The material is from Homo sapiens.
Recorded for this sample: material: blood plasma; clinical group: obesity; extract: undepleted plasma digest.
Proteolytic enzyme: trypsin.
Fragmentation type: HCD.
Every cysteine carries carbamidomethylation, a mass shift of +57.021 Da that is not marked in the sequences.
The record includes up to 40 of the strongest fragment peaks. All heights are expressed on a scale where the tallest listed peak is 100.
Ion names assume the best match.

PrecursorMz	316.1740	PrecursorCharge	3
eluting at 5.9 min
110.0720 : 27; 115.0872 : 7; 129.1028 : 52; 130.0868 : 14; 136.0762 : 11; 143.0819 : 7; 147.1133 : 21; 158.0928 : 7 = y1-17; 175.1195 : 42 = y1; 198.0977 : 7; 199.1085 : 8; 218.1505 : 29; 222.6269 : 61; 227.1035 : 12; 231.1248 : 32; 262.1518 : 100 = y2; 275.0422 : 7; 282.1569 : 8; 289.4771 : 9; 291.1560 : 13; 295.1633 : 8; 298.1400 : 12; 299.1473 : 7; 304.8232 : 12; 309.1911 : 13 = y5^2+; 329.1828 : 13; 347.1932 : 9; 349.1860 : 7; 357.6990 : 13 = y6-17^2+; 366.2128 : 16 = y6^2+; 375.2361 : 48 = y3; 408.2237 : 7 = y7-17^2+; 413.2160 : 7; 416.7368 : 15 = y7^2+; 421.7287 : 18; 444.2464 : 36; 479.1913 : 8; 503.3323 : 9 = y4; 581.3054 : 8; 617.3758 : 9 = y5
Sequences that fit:
- NTNNKISR (0.99)
Elemental formula: C37H67N15O14
Share of listed intensity explained: 37%
Bonds covered: 7 of 7
Neutral mass: 945.500 Da